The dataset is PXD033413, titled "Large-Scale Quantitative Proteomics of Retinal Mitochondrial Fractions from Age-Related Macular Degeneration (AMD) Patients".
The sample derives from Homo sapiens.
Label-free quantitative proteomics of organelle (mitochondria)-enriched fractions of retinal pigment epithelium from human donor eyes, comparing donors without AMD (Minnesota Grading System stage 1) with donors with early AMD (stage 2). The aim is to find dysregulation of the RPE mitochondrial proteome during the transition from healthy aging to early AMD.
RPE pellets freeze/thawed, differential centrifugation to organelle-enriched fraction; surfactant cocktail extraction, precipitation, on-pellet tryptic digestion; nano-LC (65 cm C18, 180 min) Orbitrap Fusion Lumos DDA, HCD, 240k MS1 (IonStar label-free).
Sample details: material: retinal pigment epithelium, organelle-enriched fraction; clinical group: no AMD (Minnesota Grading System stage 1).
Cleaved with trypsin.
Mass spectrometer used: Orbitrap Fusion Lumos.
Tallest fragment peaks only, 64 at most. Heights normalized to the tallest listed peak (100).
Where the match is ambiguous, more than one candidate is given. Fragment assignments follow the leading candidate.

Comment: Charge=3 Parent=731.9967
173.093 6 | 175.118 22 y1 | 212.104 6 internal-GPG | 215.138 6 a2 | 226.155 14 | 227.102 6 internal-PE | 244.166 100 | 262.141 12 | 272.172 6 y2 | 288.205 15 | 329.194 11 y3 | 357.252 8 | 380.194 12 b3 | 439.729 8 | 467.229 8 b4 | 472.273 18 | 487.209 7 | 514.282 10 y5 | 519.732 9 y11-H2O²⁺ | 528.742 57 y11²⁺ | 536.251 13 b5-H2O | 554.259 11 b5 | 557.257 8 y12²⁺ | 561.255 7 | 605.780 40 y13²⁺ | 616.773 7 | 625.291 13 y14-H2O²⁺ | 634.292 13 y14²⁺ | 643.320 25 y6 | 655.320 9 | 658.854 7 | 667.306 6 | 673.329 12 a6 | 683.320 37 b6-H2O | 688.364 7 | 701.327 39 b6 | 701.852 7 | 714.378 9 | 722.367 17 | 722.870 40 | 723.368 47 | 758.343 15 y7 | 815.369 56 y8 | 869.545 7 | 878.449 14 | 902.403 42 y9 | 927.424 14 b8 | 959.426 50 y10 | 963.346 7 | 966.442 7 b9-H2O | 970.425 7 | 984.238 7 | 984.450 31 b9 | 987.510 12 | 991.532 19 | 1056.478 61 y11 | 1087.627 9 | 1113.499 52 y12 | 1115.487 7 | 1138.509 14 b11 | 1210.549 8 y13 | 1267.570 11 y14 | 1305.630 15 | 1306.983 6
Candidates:
1. LEHSSFPEGPGPGSGDEANGPR (prob. 0.99)
Mods: none
Chemical formula: C92H136N28O35
Calculated monoisotopic mass: 2192.9723 Da
Precursor error: -1.8 ppm
Cleavages seen: 17 of 21
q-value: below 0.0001
Stretches of unproven order: L1-H3, P7-E8, A18-N19